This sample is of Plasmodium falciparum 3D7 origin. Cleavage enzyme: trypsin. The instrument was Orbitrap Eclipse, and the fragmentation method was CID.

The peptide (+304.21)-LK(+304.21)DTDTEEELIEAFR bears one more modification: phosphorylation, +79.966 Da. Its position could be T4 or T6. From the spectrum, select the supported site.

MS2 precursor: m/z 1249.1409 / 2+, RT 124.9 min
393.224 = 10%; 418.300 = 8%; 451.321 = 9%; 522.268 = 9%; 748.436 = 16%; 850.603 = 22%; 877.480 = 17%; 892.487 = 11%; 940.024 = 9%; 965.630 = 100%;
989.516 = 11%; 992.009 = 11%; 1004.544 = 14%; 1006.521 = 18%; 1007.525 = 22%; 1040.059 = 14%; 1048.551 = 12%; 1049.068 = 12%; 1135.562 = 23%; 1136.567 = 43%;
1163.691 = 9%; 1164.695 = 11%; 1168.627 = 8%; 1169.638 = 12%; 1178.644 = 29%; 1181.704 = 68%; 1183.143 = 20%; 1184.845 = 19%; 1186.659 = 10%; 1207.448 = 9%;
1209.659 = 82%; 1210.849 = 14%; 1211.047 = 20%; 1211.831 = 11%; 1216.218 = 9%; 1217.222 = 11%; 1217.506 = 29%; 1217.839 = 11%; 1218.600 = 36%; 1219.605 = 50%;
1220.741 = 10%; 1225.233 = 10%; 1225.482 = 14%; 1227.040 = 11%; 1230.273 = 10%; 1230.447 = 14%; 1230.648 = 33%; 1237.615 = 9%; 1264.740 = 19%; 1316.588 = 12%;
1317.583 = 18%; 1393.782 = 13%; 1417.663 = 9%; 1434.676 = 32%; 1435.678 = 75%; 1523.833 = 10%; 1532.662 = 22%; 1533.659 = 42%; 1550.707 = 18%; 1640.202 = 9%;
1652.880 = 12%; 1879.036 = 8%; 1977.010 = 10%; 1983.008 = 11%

Site: T6. Peptide: (+304.21)-LK(+304.21)DTDT(+79.97)EEELIEAFR. Fits T6, not T4: b5 at 1181.704 and y10 at 1316.588.

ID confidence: very high
What each peak is: y3 +AFR (393.224), y4 +E (522.268), y6 +LI (748.436), y7 +E (877.480), y8 +E (1006.521), y9 +E (1135.562), y10 +T(+79.97) (1316.588), y12 +TD (1532.662), b1 +(+304.21)-L (418.300), b2 +K(+304.21) (850.603), b3 +D (965.630), b5 +TD (1181.704), y10-H3PO4 (1218.600), y12-H3PO4 (1434.676), b5-H2O (1163.691), b6-H3PO4 (1264.740), b7-H3PO4 (1393.782), b5-H2O isotope (1164.695), y10-H3PO4 isotope (1219.605), y10 isotope (1317.583)